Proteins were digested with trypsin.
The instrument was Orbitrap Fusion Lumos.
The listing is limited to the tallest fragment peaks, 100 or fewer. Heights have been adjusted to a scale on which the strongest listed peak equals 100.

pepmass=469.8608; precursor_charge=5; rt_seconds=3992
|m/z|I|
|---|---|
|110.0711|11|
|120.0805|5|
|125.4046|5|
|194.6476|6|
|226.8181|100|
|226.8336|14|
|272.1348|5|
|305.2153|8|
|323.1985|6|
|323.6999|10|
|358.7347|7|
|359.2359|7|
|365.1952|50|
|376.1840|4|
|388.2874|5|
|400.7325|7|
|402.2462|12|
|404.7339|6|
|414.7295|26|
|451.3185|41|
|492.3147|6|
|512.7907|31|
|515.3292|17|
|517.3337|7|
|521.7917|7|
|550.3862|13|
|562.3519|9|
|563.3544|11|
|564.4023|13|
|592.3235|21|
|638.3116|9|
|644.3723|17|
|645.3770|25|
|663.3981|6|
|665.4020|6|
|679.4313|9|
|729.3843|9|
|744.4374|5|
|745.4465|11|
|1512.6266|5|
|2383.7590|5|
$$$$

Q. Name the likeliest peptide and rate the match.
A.
  (tmtpro)-SAEHVLTMLNEHEVK(tmtpro) (confidence 99%)

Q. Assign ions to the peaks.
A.
- 110.0711: imm(H)
- 305.2153: whole tag
- 365.1952: b4^2
- 414.7295: b5^2
- 451.3185: y1
- 512.7907: b7-H2O^2
- 521.7917: b7^2
- 550.3862: y2
- 592.3235: b3
- 679.4313: y3
- 729.3843: b4

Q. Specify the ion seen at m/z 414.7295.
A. Peak at m/z 414.7295, assigned b5^2: the first 5 residues (SAEHV), charge 2+.

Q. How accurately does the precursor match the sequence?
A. Theoretical m/z = 469.8614, thus error = -1.3 ppm.

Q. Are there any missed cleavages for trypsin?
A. Missed cleavages: none.

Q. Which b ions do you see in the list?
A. b3, b4, b5 and b7.